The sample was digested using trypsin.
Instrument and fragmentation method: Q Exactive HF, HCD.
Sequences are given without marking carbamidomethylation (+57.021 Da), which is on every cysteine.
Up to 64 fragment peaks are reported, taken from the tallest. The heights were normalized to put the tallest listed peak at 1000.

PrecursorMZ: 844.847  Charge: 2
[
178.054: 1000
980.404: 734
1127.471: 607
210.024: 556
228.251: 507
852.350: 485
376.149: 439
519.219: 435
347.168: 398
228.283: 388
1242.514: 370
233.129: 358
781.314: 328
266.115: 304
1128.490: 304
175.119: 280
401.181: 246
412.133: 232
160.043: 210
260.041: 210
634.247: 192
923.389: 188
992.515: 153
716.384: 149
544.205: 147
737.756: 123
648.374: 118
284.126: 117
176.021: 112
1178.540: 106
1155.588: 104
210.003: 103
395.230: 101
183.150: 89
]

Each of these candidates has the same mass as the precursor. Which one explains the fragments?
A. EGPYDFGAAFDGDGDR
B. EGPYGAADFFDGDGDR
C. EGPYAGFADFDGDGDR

A, which is EGPYDFGAAFDGDGDR.

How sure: very high, 99%
Annotation: 175.119 (y1); 266.115 (b3-H2O); 284.126 (b3); 347.168 (y3); 376.149 (int(PYD)); 519.219 (y5); 544.205 (b5-H2O); 634.247 (y6); 781.314 (y7); 852.350 (y8); 923.389 (y9); 980.404 (y10); 1127.471 (y11); 1242.514 (y12)